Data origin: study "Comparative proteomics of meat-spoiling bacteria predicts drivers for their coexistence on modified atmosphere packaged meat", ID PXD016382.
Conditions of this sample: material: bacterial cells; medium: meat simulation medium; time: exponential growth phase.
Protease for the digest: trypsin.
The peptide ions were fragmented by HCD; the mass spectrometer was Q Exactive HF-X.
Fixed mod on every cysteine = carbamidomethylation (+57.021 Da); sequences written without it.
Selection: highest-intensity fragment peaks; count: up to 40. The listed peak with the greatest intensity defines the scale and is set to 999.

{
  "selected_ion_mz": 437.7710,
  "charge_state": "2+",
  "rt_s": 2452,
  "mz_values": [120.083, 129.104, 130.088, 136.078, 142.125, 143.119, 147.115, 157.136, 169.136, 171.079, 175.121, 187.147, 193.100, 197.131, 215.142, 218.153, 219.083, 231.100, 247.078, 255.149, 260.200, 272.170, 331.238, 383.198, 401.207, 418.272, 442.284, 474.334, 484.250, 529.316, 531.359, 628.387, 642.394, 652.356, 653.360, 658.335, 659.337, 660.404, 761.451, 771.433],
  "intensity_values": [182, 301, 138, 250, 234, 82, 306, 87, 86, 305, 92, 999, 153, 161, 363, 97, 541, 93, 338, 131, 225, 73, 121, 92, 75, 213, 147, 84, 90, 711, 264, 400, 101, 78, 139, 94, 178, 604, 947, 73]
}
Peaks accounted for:
129.104 y_1-H2O
130.088 y_1-NH3
147.115 y_1
187.147 a_2
197.131 b_2-H2O
215.142 b_2
231.100 int(TE)
260.200 y_2
331.238 y_3
401.207 int(ELSA)
418.272 y_4
531.359 y_5
642.394 y_6-H2O
660.404 y_6
761.451 y_7
Rank 1: ITELSALK (confident, 99%)
Formula: C39H71N9O13 | Monoisotopic mass: 873.5171 Da | Explained intensity: 51% | Bonds covered: 7 of 7 | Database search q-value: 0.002 | Source protein: Ribulose-phosphate 3-epimerase (rpe, A0AAW9K3K8) | Position in protein: 154-161 | Measured neutral mass: 873.527 Da | Residues the ladder does not order: none